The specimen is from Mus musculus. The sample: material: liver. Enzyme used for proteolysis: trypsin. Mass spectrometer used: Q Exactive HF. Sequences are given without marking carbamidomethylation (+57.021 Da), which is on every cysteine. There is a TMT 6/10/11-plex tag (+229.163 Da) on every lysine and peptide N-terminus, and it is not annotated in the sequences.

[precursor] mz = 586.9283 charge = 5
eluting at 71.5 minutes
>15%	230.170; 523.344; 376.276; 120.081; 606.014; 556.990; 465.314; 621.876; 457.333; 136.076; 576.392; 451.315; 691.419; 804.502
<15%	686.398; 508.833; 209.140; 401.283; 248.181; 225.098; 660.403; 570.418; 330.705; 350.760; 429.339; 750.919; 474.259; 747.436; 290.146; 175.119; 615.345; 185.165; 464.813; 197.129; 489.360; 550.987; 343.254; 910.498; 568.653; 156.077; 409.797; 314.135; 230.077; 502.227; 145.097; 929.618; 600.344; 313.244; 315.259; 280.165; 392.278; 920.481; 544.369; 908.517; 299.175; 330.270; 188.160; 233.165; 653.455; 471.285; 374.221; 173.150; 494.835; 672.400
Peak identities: 376.276 is y1; 523.344 is y2; 660.403 is y3; 330.705 is y3++; 747.436 is y4; 374.221 is y4++; 910.498 is y5; 343.254 is b1; 350.760 is b2++; 401.283 is b3++; 929.618 is b4; 465.314 is b4++; 621.876 is b7++; 686.398 is b8++; 750.919 is b9++; 392.278 is b3-H2O++; 315.259 is a1; 225.098 is internal SH; 314.135 is internal PTD; 120.081 is Imm-F; 136.076 is Imm-Y; 230.170 is cleaved tag
Peptide call: LKTQPTDEEM(ox)LFIYSHFK (0.90)
Chemical formula: C127[13C]12H215N26[15N]3O37S
Monoisotopic mass: 2929.5868 Da
Error: +6.2 ppm
Explained intensity: 55%
Bond coverage: 12 of 17
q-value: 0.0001
From protein: Acyl-CoA-binding protein (Dbi, P31786)
Residues: 16-33
Residues whose order the peaks leave open: P5-D7, M10-I13